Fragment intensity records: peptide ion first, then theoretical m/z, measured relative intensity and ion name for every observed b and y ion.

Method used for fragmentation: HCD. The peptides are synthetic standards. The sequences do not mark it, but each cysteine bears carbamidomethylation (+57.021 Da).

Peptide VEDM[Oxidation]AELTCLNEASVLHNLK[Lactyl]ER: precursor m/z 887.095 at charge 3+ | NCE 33
• (175.119 23) (y1)
• (229.118 31) (b2)
• (304.162 11) (y2)
• (344.145 53) (b3)
• (434.735 12) (y6 2+)
• (491.181 12) (b4)
• (491.277 5) (y7 2+)
• (504.278 20) (y3)
• (540.812 3) (y8 2+)
• (562.218 9) (b5)
• (584.328 8) (y9 2+)
• (617.362 15) (y4)
• (619.846 11) (y10 2+)
• (684.367 6) (y11 2+)
• (691.260 9) (b6)
• (731.405 62) (y5)
• (741.389 20) (y12 2+)
• (797.931 23) (y13 2+)
• (804.344 4) (b7)
• (868.464 100) (y6)
• (981.548 78) (y7)
• (1080.616 34) (y8)
• (1167.648 63) (y9)
• (1178.562 3) (b20 2+)
• (1238.685 53) (y10)
• (1367.728 26) (y11)
• (1481.771 46) (y12)
• (1594.855 10) (y13)

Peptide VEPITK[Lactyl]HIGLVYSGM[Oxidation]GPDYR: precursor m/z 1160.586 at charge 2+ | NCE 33
• (175.119 13) (y1)
• (229.118 13) (b2)
• (326.171 10) (b3)
• (338.182 100) (y2)
• (740.419 8) (b6)
• (877.478 16) (b7)
• (990.562 10) (b8)
• (1061.436 9) (y9)
• (1160.667 62) (b10)
• (1330.610 30) (y12)
• (1443.694 11) (y13)
• (1580.753 7) (y14)

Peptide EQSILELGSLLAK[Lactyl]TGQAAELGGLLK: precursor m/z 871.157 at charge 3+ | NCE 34
• (147.113 51) (y1)
• (187.144 20) (y3 2+)
• (244.166 20) (y5 2+)
• (258.108 35) (b2)
• (260.197 30) (y2)
• (345.140 17) (b3)
• (430.302 17) (y4)
• (458.225 19) (b4)
• (487.324 42) (y5)
• (571.309 15) (b5)
• (600.408 38) (y6)
• (729.451 31) (y7)
• (800.488 47) (y8)
• (813.435 14) (b7)
• (870.457 14) (b8)
• (870.973 48) (b16 2+)
• (871.507 95) (y17 2+)
• (957.489 12) (b9)
• (999.583 12) (y10)
• (1056.605 100) (y11)
• (1070.573 18) (b10)
• (1157.652 91) (y12)
• (1357.769 30) (y13)
• (1428.806 36) (y14)

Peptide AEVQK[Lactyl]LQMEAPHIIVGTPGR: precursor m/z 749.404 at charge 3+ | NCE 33
• (175.119 43) (y1)
• (201.087 85) (b2)
• (300.155 25) (b3)
• (329.193 21) (y3)
• (428.214 12) (b4)
• (430.241 11) (y4)
• (475.283 24) (y9 2+)
• (487.262 55) (y5)
• (523.809 36) (y10 2+)
• (559.327 10) (y11 2+)
• (586.331 53) (y6)
• (623.849 11) (y12 2+)
• (628.330 18) (b5)
• (689.369 32) (y13 2+)
• (699.415 82) (y7)
• (741.414 12) (b6)
• (753.398 24) (y14 2+)
• (774.398 2) (b13 2+)
• (809.940 40) (y15 2+)
• (812.499 43) (y8)
• (909.998 19) (y16 2+)
• (949.558 16) (y9)
• (974.028 4) (y17 2+)
• (1046.611 100) (y10)
• (1117.648 28) (y11)
• (1246.690 26) (y12)
• (1377.731 26) (y13)
• (1505.789 10) (y14)
• (1618.873 6) (y15)

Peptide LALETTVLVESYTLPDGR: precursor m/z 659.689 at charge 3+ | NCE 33
• (175.119 46) (y1)
• (185.128 27) (b2)
• (222.614 10) (y4 2+)
• (232.140 99) (y2)
• (298.213 8) (b3)
• (347.167 8) (y3)
• (427.255 6) (b4)
• (444.220 100) (y4)
• (528.303 5) (b5)
• (557.304 26) (y5)
• (629.350 15) (b6)
• (658.352 75) (y6)
• (728.419 17) (b7)
• (821.415 23) (y7)
• (841.503 14) (b8)
• (908.447 52) (y8)
• (1037.490 36) (y9)
• (1136.558 9) (y10)
• (1249.642 10) (y11)

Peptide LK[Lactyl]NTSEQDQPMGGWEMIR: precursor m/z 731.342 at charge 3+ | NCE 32
• (175.119 36) (y1)
• (210.125 2) (y3 2+)
• (288.203 18) (y2)
• (314.207 22) (b2)
• (367.686 1) (y5 2+)
• (396.197 6) (y6 2+)
• (419.243 8) (y3)
• (428.250 23) (b3)
• (490.228 5) (y8 2+)
• (529.298 18) (b4)
• (538.754 31) (y9 2+)
• (548.286 12) (y4)
• (602.784 4) (y10 2+)
• (607.288 6) (b10 2+)
• (616.330 19) (b5)
• (701.319 2) (b12 2+)
• (734.365 12) (y5)
• (745.373 3) (b6)
• (788.848 10) (y13 2+)
• (791.387 8) (y6)
• (848.408 80) (y7)
• (873.431 3) (b7)
• (882.888 1) (y15 2+)
• (887.391 3) (b15 2+)
• (979.449 28) (y8)
• (988.458 7) (b8)
• (1076.502 100) (y9)
• (1116.517 4) (b9)
• (1204.560 8) (y10)
• (1319.587 3) (y11)

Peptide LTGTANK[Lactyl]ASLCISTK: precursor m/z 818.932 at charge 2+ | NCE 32
• (147.113 49) (y1)
• (215.139 61) (b2)
• (248.160 20) (y2)
• (272.160 14) (b3)
• (335.193 100) (y3)
• (373.208 35) (b4)
• (404.715 1) (y7 2+)
• (415.224 1) (b8 2+)
• (444.245 18) (b5)
• (448.277 47) (y4)
• (515.282 5) (b10 2+)
• (558.288 17) (b6)
• (608.307 6) (y5)
• (651.840 1) (b12 2+)
• (711.867 1) (y13 2+)
• (721.391 7) (y6)
• (745.880 1) (b14 2+)
• (758.404 21) (b7)
• (808.423 1) (y7)
• (829.441 1) (b8)
• (879.460 1) (y8)
• (916.473 14) (b9)
• (1079.577 3) (y9)
• (1193.620 5) (y10)
• (1389.704 1) (b13)
• (1422.726 1) (y13)